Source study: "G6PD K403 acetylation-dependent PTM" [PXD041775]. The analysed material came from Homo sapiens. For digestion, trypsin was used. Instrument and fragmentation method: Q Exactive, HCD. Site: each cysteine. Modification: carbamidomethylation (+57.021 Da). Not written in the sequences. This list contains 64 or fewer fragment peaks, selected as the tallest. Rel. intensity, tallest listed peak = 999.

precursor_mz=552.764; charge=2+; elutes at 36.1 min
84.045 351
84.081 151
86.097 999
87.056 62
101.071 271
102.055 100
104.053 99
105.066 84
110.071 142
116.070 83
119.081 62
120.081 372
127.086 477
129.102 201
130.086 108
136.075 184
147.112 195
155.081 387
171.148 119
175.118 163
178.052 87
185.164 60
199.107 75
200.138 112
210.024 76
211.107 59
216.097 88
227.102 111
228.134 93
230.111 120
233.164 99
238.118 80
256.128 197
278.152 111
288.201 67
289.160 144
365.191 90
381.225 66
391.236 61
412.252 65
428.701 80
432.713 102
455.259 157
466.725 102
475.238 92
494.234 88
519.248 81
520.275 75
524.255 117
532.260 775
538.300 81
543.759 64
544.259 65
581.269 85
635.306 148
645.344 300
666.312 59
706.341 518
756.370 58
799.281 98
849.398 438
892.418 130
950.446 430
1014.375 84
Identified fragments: 84.045 -> imm(E-H2O) | 84.081 -> imm(K-NH3) | 86.097 -> imm(L/I) | 102.055 -> imm(E) | 104.053 -> imm(M) | 127.086 -> a2+ | 129.102 -> y1-H2O+ | 130.086 -> y1-NH3+ | 147.112 -> y1+ | 155.081 -> b2+ | 199.107 -> int. PT | 228.134 -> a3+ | 238.118 -> b3-H2O+ | 256.128 -> b3+ | 278.152 -> y2+ | 391.236 -> y3+ | 466.725 -> y8-H2O++ | 520.275 -> y4+ | 524.255 -> y9++ | 543.759 -> precursor-H2O++ | 544.259 -> precursor-H2O++ iso1 | 635.306 -> y5+ | 706.341 -> y6+ | 849.398 -> y7+ | 950.446 -> y8+
Sequences that fit: {"GPTE(me)ADELMK": "90%"}
Modifications: methylation on E4 | Theoretical neutral mass: 1103.5169 Da | Backbone bonds with an ion: 9 of 9 | Protein match: Glucose-6-phosphate 1-dehydrogenase (G6PD, P11413) | Protein's organism: Homo sapiens | Precursor neutral mass: 1103.513 Da | Order taken from the database: none